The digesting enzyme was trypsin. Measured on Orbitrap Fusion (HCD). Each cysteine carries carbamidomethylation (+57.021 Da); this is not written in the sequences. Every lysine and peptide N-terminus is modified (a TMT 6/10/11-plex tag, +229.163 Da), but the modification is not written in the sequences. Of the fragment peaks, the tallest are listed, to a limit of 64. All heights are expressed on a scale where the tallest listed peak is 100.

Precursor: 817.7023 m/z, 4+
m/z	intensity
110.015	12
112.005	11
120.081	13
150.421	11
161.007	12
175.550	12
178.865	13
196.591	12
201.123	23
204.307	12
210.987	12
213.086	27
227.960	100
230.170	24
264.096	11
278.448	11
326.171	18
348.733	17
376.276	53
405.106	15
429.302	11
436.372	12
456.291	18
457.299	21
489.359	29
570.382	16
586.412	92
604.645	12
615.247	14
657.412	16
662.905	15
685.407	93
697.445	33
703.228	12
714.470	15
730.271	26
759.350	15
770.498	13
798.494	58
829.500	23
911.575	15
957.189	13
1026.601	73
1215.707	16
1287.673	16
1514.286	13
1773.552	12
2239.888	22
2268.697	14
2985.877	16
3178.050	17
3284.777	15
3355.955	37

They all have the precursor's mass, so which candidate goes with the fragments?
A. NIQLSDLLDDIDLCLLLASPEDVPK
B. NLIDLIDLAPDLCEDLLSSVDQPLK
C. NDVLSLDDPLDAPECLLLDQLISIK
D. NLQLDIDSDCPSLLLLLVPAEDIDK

Answer B: NLIDLIDLAPDLCEDLLSSVDQPLK.

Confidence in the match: very strong, 99%
Fragment annotation:
mz,ion
201.123,internal LS
213.086,internal PD
230.170,cleaved tag
326.171,internal PDL
376.276,y1
405.106,internal CED
429.302,a2
457.299,b2
489.359,y2
570.382,b3
586.412,y3
615.247,internal PDLCE
657.412,a4
685.407,b4
697.445,y4-17
714.470,y4
730.271,internal PDLCED
770.498,a5
798.494,b5
829.500,y5
911.575,b6
1026.601,b7
1215.707,y9